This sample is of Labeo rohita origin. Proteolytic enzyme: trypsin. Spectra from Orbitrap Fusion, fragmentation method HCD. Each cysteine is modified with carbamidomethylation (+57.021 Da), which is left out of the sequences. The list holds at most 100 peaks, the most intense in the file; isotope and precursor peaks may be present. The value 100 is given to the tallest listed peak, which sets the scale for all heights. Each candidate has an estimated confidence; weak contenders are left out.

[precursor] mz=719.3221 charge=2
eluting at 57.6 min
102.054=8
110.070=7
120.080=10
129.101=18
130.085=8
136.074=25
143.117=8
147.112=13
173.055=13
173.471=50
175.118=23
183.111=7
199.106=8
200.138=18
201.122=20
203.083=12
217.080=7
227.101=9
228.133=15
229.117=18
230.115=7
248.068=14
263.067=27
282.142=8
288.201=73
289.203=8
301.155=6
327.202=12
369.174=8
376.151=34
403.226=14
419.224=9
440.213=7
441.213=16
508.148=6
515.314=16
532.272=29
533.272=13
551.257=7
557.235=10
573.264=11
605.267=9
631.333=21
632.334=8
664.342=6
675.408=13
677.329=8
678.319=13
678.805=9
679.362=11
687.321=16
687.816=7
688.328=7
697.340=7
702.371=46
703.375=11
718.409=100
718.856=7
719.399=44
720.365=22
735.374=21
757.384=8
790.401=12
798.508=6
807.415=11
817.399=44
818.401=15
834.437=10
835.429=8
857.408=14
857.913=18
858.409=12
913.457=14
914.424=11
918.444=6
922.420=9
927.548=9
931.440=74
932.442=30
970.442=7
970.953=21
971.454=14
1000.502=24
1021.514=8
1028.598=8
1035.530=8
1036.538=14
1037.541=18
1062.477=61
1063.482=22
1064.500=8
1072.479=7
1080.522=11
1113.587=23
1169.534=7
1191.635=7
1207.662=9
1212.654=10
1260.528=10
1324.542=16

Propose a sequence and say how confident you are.
IDM(+15.99)MNDAVEDLR (99%)

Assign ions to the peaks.
E immonium = 102.054; y1 = 175.118; a2 = 201.122; b2 = 229.117; y2 = 288.201; y2 isotope = 289.203; b3 = 376.151; y3 = 403.226; int DM(+15.99)MN = 508.148; y4 = 532.272; y4 isotope = 533.272; b5-CH4SO = 557.235; y10-CH4SO^2 = 573.264; y10^2 = 605.267; y5 = 631.333; y5 isotope = 632.334; precursor-CH4SO^2 = 687.321; y6 = 702.371; y6 isotope = 703.375; y7 = 817.399; y7 isotope = 818.401; y8-NH3 = 914.424; y8 = 931.440; y8 isotope = 932.442; y9 = 1062.477; y9 isotope = 1063.482; y11 = 1324.542

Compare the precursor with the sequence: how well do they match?
By calculation the m/z is 719.3211, which means an error of +1.4 ppm.